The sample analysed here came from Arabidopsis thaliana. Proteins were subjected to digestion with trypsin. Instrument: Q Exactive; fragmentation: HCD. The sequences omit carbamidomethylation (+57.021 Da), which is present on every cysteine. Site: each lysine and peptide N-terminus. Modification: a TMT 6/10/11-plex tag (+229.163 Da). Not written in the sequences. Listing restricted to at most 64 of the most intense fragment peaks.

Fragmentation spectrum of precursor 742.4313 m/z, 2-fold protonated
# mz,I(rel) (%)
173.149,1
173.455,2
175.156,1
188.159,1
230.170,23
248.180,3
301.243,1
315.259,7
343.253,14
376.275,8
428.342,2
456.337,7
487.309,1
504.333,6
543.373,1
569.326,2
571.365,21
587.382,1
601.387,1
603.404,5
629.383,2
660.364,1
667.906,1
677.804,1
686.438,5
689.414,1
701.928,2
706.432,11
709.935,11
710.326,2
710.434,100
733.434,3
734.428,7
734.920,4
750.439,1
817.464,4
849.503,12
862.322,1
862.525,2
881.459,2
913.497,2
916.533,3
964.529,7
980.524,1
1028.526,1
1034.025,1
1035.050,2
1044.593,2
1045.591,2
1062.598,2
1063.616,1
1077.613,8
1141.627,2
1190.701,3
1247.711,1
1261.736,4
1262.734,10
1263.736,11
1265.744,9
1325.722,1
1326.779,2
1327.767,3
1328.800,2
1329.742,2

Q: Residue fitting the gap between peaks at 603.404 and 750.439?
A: They sit 147.035 apart, and that matches methionine (M) with oxidation (residue mass 147.035).

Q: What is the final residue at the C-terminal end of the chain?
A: Lysine (K)

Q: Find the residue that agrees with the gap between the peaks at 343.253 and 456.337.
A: It works out to 113.084, which fits leucine or isoleucine (L/I) (residue mass 113.084).

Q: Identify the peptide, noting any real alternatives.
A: LIDYM(ox)VQK [almost certain, 99%]

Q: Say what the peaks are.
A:
| m/z | ion |
|---|---|
| 376.275 | y1 +K |
| 504.333 | y2 +Q |
| 603.404 | y3 +V |
| 750.439 | y4 +M(ox) |
| 913.497 | y5 +Y |
| 1028.526 | y6 +D |
| 343.253 | b1 +L |
| 456.337 | b2 +I |
| 571.365 | b3 +D |
| 734.428 | b4 +Y |
| 881.459 | b5 +M(ox) |
| 980.524 | b6 +V |
| 487.309 | y2-17 |
| 686.438 | y4-64 |
| 849.503 | y5-64 |
| 964.529 | y6-64 |
| 1077.613 | y7-64 |
| 817.464 | b5-64 |
| 916.533 | b6-64 |
| 1044.593 | b7-64 |
| 315.259 | a1 |
| 428.342 | a2 |
| 543.373 | a3 |
| 706.432 | a4 |
| 710.434 | precursor-64^2 |
| 733.434 | precursor-18^2 |
| 230.170 | intact tag |
| 1045.591 | b7-64 iso1 |

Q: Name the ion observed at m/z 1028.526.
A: At m/z 1028.526: y6, corresponding to the last 6 residues (DYMVQK), charge 1+.